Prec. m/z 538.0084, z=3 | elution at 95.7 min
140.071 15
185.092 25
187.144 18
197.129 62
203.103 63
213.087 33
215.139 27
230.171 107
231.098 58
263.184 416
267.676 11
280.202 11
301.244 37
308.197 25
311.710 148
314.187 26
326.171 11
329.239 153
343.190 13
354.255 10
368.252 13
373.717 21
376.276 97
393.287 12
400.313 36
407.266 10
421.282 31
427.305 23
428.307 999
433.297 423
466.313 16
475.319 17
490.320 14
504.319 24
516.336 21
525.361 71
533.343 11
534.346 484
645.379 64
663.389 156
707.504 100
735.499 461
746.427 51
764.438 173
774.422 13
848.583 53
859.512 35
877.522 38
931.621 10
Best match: [TMT6plex]-VVPPILTETGK[TMT6plex], 99%
Modified residues: a TMT 6/10/11-plex tag on the N-terminus and a TMT 6/10/11-plex tag on K11
Elemental formula: C69[13C]8H132N14[15N]2O20
Theoretical neutral mass: 1611.0013 Da
Matched intensity: 83%
Bond coverage: 9 of 10
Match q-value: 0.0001
Fragment annotation: 428.307 = b2, 534.346 = y3, 735.499 = b5, 433.297 = y2, 764.438 = y5, 663.389 = y4, 329.239 = b1, 230.171 = tag ion, 707.504 = a5, 376.276 = y1, 525.361 = b3, 645.379 = y4-H2O, 203.103 = internal-TE-CO, 197.129 = internal-VP, 231.098 = internal-TE, 848.583 = b6, 746.427 = y5-H2O, 877.522 = y6, 301.244 = a1, 400.313 = a2, 859.512 = y6-H2O, 213.087 = internal-TE-H2O, 421.282 = internal-PPIL, 215.139 = internal-LT, 308.197 = internal-PPI, 516.336 = y3-H2O, 373.717 = y5-H2O^2+, 187.144 = internal-LT-CO, 267.676 = y3^2+, 407.266 = internal-VPPI, 931.621 = b7-H2O

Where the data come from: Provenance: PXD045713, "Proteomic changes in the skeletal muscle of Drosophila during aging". Sample source (organism): Drosophila melanogaster. Conditions of this sample: run type: fraction series; strain: w1118; material: thorax (skeletal muscle), male; mixed conditions: age 1 week and 8 weeks; fraction: 6. The enzyme used for digestion was trypsin. Measured on Orbitrap Fusion (HCD).